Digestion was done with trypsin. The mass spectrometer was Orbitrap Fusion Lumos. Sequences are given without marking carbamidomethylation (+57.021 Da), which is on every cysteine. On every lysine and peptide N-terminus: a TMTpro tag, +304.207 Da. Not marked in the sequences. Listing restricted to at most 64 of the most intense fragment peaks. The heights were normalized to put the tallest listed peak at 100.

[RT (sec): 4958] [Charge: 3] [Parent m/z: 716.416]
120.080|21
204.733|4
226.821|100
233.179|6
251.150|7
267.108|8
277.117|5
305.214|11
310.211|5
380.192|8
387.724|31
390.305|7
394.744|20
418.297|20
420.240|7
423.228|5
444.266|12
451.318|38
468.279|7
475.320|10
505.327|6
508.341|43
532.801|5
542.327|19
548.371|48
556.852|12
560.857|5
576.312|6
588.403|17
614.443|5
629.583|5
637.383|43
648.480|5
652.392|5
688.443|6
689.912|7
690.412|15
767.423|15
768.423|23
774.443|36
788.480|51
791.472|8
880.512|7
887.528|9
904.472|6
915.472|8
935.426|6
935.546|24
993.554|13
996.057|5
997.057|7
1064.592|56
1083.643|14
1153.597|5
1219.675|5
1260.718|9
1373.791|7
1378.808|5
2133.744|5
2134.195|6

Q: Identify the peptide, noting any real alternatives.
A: LGIQ(deam)AFEPVLHEGK, fairly high, 95%

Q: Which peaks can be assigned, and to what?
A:
120.08,F immonium
251.15,LH internal
267.11,HE internal
277.12,FE internal
305.21,cleaved tag
310.21,PVL internal
380.19,LHE internal
387.72,y4++
390.31,a1
418.30,b1
444.27,y5++
451.32,y1
475.32,b2
508.34,y2
542.33,y7++
576.31,PVLHE internal
588.40,b3
637.38,y3
774.44,y4
788.48,b5
887.53,y5
935.55,b6
1064.59,b7
1083.64,y7
1260.72,b9
1373.79,b10

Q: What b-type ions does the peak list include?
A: b1, b2, b3, b5, b6, b7, b9 and b10.